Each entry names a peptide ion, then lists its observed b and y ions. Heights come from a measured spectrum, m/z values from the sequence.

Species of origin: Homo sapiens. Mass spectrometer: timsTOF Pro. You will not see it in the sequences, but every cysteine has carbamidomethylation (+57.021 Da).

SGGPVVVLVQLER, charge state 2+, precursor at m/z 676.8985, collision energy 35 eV
398.203	33	b5
417.246	68	y3
497.272	60	b6
545.304	55	y4
596.340	22	b7
644.373	49	y5
709.424	25	b8
757.457	34	y6
808.493	77	b9
856.525	100	y7
955.594	80	y8
1054.662	28	y9
1151.715	48	y10

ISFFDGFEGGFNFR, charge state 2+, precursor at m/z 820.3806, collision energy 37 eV
322.187	34	y2
436.230	43	y3
495.260	31	b4
583.299	9	y4
697.342	81	y6
826.384	100	y7
973.453	35	y8
1030.474	41	y9
1145.501	34	y10
1526.670	28	y13

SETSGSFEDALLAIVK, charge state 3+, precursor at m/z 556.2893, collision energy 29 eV
246.181	100	y2
359.265	51	y3
430.302	66	y4
462.183	43	b5
543.386	72	y5
549.215	67	b6
656.471	29	y6
696.284	38	b7
727.508	6	y7
825.326	40	b8
842.535	53	y8
940.353	6	b9
971.577	54	y9
1011.390	25	b10
1118.646	15	y10